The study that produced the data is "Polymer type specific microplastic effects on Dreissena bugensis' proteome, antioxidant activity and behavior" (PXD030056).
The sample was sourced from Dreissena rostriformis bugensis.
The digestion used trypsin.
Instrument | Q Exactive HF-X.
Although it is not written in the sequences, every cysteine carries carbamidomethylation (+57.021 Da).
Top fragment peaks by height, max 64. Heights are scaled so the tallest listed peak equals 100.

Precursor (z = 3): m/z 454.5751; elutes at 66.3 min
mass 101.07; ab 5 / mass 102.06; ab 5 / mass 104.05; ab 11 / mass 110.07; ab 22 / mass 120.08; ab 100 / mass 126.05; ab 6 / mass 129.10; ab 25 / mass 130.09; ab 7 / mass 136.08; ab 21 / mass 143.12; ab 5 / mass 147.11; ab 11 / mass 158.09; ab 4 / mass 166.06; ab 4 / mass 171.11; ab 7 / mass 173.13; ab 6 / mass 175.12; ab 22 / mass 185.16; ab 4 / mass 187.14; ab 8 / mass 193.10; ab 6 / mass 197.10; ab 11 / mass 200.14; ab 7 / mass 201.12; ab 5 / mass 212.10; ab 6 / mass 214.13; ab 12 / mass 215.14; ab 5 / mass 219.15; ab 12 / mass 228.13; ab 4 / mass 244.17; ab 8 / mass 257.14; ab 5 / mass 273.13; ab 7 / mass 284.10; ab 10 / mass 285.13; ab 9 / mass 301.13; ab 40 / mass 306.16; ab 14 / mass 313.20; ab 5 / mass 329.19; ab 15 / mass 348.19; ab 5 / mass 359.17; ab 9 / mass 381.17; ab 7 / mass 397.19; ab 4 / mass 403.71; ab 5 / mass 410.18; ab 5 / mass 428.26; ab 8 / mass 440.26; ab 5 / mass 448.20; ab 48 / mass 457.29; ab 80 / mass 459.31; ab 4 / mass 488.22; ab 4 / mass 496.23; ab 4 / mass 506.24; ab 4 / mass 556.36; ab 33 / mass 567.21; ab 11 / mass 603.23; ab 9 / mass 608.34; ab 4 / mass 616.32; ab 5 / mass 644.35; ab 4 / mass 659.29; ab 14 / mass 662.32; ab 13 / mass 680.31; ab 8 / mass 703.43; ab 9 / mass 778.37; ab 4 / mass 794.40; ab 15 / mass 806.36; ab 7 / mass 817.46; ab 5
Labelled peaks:
* 147.11 = y1 +K
* 244.17 = y2 +P
* 457.29 = y4 +GR
* 556.36 = y5 +V
* 703.43 = y6 +F
* 817.46 = y7 +N
* 301.13 = b2 +YH
* 448.20 = b3 +F
* 273.13 = b4++ +P
* 659.29 = b5 +N
* 806.36 = b6 +F
* 129.10 = y1-H2O
* 130.09 = y1-NH3
* 440.26 = y4-NH3
* 778.37 = a6
* 212.10 = int. PN
* 214.13 = int. GR
* 257.14 = int. HF-CO
* 285.13 = int. HF
* 313.20 = int. VGR
* 359.17 = int. FPN
* 496.23 = int. HFPN
* 506.24 = int. FPNF
* 110.07 = immonium H
* 120.08 = immonium F
* 136.08 = immonium Y
Shortlist:
  YHFPNFVGRPK	almost certain
PTMs: none | Elemental formula: C66H92N18O14 | Calculated mass: 1360.7040 Da | Matched intensity: 64% | Bonds covered: 8 of 10 | Protein match: Uncharacterized protein (DPMN_165466, A0A9D4EWX0) | Position in protein: 33-43